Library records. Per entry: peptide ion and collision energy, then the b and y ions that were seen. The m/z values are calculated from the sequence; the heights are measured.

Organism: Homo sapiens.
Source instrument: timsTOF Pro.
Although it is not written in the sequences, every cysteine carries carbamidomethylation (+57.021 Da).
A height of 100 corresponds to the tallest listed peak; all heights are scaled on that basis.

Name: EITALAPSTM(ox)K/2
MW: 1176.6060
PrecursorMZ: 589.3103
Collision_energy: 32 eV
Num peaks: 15
243.134 6 b2
294.148 7 y2
344.182 16 b3
395.196 19 y3
415.219 8 b4
482.228 11 y4
528.303 13 b5
579.281 100 y5
599.340 8 b6
650.318 83 y6
696.393 2 b7
763.402 34 y7
834.439 33 y8
935.487 53 y9
1048.571 4 y10

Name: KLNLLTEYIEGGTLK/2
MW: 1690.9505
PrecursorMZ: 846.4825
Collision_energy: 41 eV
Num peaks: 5
475.287 100 y5
812.488 68 b7
1009.520 31 y9
1110.568 93 y10
1223.652 62 y11

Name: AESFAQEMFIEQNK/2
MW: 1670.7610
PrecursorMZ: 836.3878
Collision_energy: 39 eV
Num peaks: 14
261.156 66 y2
506.225 66 b5
518.257 83 y4
631.341 86 y5
634.283 96 b6
763.326 71 b7
778.409 100 y6
894.366 31 b8
909.450 54 y7
1038.492 73 y8
1041.435 73 b9
1154.519 50 b10
1166.551 55 y9
1237.588 15 y10

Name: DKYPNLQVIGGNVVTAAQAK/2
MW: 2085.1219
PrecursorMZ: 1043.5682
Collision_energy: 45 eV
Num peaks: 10
346.208 92 y3
407.193 92 b3
417.246 39 y4
504.245 77 b4
731.372 100 b6
901.510 13 y9
1015.553 59 y11
1071.583 80 b9
1128.637 97 y12
1227.706 100 y13

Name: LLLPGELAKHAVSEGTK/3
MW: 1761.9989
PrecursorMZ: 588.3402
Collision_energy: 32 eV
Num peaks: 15
227.175 33 b2
248.160 31 y2
521.257 47 y5
570.822 74 y11(2+)
620.325 17 y6
635.344 46 y12(2+)
663.854 19 y13(2+)
691.362 32 y7
712.381 100 y14(2+)
768.923 34 y15(2+)
828.421 42 y8
956.516 17 y9
1027.553 45 y10
1140.637 23 y11
1423.754 16 y14

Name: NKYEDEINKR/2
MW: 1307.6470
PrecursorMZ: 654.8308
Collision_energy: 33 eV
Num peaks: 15
243.145 14 b2
303.214 8 y2
406.208 22 b3
417.257 23 y3
530.341 14 y4
535.251 12 b4
650.278 9 b5
659.383 13 y5
774.410 34 y6
779.321 14 b6
892.405 8 b7
903.453 46 y7
1006.448 6 b8
1066.516 100 y8
1134.543 4 b9

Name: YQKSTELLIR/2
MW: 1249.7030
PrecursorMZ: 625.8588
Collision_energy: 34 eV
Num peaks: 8
292.129 95 b2
507.256 90 b4
514.371 68 y4
608.304 48 b5
643.414 39 y5
744.461 53 y6
831.493 100 y7
959.588 49 y8

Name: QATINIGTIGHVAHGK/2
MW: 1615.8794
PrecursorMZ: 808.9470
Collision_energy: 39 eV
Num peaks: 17
341.193 34 y3
412.230 35 y4
511.299 46 y5
528.278 53 b5
641.362 100 b6
648.358 13 y6
698.383 65 b7
705.379 55 y7
818.463 33 y8
919.511 51 y9
976.532 69 y10
1089.616 7 y11
1106.595 36 b11
1203.659 75 y12
1205.664 40 b12
1276.701 40 b13
1417.791 31 y14

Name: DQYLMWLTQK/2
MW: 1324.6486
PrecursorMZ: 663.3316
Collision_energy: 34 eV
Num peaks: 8
376.219 72 y3
407.156 96 b3
489.303 54 y4
520.240 55 b4
675.382 34 y5
806.423 81 y6
919.507 49 y7
1082.570 100 y8

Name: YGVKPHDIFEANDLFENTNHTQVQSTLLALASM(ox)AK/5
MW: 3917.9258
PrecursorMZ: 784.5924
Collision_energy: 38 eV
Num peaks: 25
365.185 64 y3
399.201 60 b7(2+)
452.217 100 y4
455.743 43 b8(2+)
523.254 47 y5
593.798 15 b10(2+)
629.317 39 b11(2+)
636.339 64 y6
707.376 80 y7
743.852 58 b13(2+)
789.432 59 y15(2+)
797.394 21 b7
800.394 70 b14(2+)
820.460 58 y8
910.478 49 b8
914.983 34 y17(2+)
933.544 49 y9
938.449 32 b16(2+)
965.507 41 y18(2+)
995.471 22 b17(2+)
1034.591 37 y10
1171.545 31 b20(2+)
1186.589 29 b10
1286.099 46 b22(2+)
1335.633 84 b23(2+)

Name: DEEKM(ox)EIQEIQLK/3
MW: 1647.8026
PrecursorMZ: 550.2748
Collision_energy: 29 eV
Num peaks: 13
260.197 76 y2
374.119 42 b3
501.340 43 y4
502.214 5 b4
510.221 5 b8(2+)
630.382 48 y5
649.250 39 b5
758.441 32 y6
778.292 30 b6
871.525 39 y7
891.376 100 b7
1000.567 26 y8
1019.435 39 b8

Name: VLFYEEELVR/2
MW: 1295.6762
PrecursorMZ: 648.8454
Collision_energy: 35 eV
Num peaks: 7
360.228 99 b3
516.314 53 y4
645.357 39 y5
774.399 86 y6
937.463 100 y7
1084.531 78 y8
1197.615 42 y9

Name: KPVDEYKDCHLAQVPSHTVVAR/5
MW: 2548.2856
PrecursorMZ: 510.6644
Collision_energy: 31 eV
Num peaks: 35
226.155 10 b2
325.223 8 b3
341.703 9 y6(2+)
345.224 7 y3
385.219 13 y7(2+)
433.746 19 y8(2+)
440.250 8 b4
444.293 48 y4
483.280 15 y9(2+)
488.243 8 b8(2+)
545.341 47 y5
568.258 7 b9(2+)
569.293 14 b5
582.828 12 y11(2+)
636.788 15 b10(2+)
682.399 37 y6
693.330 12 b11(2+)
707.899 13 y13(2+)
728.848 13 b12(2+)
732.356 9 b6
769.432 26 y7
787.915 9 y14(2+)
792.877 12 b13(2+)
842.412 14 b14(2+)
860.451 8 b7
866.484 100 y8
909.476 7 y16(2+)
934.454 8 b16(2+)
965.553 16 y9
975.478 9 b8
1093.611 5 y10
1135.509 7 b9
1164.648 16 y11
1277.732 1 y12
1574.822 1 y14

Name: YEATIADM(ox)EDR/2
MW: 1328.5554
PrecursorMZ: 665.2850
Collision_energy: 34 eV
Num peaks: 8
293.113 94 b2
419.188 100 y3
465.198 63 b4
681.251 53 y5
752.288 69 y6
865.372 43 y7
966.420 36 y8
1037.457 69 y9